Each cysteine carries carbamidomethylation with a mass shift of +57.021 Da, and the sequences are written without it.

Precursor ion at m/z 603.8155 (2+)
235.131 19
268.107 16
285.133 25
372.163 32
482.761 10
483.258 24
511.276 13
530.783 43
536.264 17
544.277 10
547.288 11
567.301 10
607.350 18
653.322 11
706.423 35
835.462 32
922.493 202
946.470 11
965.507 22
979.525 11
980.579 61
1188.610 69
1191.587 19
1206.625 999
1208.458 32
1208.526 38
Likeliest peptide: FHSEVAK[hydroxyisobutyryl]FR
Confidence: medium
Neutral mass: 1205.616 Da
Fragment annotation:
prec	1206.625
y7	922.493
y5	706.423
b3	372.163
y6	835.462
b2	285.133
y4	607.350

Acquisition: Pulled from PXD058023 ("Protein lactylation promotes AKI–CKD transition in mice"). Sample origin: Mus musculus. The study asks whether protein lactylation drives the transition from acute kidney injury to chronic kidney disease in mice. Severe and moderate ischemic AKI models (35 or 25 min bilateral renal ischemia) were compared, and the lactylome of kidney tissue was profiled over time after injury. Experimental condition: material: kidney. The proteins were cleaved with trypsin. Instrument used: timsTOF Pro. The software merged each recognised isotope cluster into one peak at charge 1.